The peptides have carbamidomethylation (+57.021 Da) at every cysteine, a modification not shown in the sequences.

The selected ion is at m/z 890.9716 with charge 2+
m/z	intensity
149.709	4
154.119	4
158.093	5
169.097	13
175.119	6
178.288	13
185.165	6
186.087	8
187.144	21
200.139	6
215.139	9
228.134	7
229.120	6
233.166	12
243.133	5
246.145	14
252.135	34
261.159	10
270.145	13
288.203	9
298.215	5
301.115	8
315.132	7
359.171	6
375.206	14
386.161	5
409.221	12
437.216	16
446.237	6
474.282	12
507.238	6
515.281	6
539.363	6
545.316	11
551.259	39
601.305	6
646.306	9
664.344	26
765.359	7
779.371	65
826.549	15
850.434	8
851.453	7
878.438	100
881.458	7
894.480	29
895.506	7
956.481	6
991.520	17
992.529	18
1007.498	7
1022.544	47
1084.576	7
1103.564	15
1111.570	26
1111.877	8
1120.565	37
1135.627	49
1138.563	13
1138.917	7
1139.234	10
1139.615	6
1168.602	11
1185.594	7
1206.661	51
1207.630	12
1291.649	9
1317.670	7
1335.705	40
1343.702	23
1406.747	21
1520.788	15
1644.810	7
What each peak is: 175.119 is y1 +R, 288.203 is y2 +L, 474.282 is y3 +W, 545.316 is y4 +A, 894.480 is y7 +SYV, 1022.544 is y8 +Q, 1135.627 is y9 +L, 1206.661 is y10 +A, 1335.705 is y11 +E, 1406.747 is y12 +A, 1520.788 is y13 +N, 261.159 is b2 +FL, 375.206 is b3 +N, 446.237 is b4 +A, 158.093 is y1-NH3, 956.481 is b9-H2O, 233.166 is a2, 315.132 is NAE internal
Call: FLNAEALQSYVAWLR [0.99]
Elemental formula: C84H125N21O22
Calculated mass: 1779.9308 Da
Precursor mass error: -1.2 ppm
Matched intensity: 31%
Bond coverage: 11 of 14
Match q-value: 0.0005
Source protein: Myb-binding protein 1A (Mybbp1a, Q7TPV4)
Organism: Mus musculus
Precursor neutral mass: 1779.929 Da
Residues whose order the peaks leave open: F1-L2, S9-V11

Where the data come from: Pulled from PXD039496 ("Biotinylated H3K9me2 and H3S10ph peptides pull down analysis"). The sample was obtained from Mus musculus. Mouse spermatogonial stem cells were differentiated in vitro for 48 h by co-culture with testicular somatic cells, and lysates were used for pull-down with biotinylated histone H3 peptides. Unmodified H3, H3K9me2 and H3S10ph peptide baits (three replicates each) were compared to identify modification-specific binding proteins. Recorded for this sample: strain: EGFP-SSC cell line; material: spermatogonial stem cell lysate; treatment: H3S10ph peptide bait; time: 48 h differentiation co-culture; extract: biotin-streptavidin peptide pull-down, on-bead digest. The digesting enzyme was trypsin. The experiment used Orbitrap Fusion Lumos as its mass spectrometer. Fragment m/z values are singly charged equivalents where a charge could be assigned, and as recorded otherwise.